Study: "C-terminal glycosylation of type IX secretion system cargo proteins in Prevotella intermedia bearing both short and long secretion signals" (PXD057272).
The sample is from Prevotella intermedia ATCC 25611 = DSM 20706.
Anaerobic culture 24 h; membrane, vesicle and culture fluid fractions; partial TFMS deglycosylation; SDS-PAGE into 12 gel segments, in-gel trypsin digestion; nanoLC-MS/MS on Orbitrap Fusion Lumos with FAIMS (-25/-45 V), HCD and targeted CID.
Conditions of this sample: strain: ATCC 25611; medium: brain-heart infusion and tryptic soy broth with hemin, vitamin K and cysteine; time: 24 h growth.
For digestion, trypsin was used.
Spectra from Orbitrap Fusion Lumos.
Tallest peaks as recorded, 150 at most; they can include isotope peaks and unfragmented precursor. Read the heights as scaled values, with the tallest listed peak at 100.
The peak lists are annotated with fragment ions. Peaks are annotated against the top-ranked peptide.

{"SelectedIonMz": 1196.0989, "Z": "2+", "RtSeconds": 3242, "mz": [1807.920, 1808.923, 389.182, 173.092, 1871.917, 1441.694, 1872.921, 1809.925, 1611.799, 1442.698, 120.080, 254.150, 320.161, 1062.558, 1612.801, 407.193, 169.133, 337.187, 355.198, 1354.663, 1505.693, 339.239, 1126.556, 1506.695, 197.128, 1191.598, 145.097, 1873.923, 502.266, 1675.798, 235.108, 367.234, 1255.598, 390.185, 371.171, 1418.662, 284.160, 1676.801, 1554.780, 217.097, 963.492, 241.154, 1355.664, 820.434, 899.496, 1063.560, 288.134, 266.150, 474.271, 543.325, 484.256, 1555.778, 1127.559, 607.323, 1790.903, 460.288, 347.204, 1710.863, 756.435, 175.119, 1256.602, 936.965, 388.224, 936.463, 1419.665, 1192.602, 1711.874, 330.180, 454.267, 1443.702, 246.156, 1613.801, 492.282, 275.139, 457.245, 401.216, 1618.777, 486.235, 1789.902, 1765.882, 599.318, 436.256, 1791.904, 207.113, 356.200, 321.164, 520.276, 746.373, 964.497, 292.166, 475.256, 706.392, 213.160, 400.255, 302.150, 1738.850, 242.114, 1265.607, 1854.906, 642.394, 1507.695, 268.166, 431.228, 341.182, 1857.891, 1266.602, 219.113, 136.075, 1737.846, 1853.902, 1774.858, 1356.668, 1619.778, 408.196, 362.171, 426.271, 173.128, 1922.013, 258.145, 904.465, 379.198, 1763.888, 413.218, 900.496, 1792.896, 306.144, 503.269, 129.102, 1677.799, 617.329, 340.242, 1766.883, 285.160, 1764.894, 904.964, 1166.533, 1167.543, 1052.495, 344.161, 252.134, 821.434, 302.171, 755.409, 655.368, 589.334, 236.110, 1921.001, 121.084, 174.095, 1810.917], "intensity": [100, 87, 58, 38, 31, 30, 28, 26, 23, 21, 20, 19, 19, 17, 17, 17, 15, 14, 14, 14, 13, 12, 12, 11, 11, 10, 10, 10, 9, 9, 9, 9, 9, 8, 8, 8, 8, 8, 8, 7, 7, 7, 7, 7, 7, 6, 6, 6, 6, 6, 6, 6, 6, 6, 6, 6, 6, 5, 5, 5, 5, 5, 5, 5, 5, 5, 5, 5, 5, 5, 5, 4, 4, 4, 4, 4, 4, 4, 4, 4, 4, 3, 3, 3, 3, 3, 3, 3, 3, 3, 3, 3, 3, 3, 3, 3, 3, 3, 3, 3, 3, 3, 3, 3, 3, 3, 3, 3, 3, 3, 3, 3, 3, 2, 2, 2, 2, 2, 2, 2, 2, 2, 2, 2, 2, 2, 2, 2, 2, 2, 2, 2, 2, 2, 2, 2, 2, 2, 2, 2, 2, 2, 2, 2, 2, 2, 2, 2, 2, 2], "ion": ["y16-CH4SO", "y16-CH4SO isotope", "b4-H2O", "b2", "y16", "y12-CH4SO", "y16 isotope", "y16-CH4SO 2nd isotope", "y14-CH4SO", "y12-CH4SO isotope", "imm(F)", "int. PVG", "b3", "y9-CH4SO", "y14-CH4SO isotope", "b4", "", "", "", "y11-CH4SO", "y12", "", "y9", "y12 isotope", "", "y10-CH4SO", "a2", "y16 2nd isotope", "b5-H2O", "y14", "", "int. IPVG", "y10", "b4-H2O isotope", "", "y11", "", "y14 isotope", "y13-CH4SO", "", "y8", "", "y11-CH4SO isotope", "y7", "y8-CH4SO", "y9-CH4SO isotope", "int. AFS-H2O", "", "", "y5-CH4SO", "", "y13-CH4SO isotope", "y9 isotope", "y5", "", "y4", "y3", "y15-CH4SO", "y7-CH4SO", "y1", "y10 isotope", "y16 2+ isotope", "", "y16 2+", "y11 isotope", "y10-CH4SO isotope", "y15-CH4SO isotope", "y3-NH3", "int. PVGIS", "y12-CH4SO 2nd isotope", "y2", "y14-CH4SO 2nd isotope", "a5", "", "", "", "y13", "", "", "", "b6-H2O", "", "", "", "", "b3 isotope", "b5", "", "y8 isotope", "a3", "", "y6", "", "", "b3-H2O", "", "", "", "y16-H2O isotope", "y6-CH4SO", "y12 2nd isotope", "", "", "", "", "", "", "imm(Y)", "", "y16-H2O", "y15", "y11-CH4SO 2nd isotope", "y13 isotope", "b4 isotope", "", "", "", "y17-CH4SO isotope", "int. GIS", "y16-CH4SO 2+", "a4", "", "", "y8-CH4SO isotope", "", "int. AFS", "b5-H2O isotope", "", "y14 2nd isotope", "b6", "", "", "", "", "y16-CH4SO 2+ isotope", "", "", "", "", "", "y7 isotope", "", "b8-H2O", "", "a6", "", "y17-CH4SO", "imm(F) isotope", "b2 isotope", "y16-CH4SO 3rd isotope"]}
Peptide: TAFSIPVGISYEYE(me)NVM(ox)LTAR
Estimated confidence: probable
Close rivals: none close
Modifications: methylation on E14 and oxidation on M17
Molecular formula: C108H167N25O34S
Precursor mass error: +0.2 ppm
Bond coverage: 19 of 20
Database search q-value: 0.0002
Protein match: PorT family protein (CUB97_08035, A0A2D3M5N9)
Protein positions: 178-198
Organism: Prevotella intermedia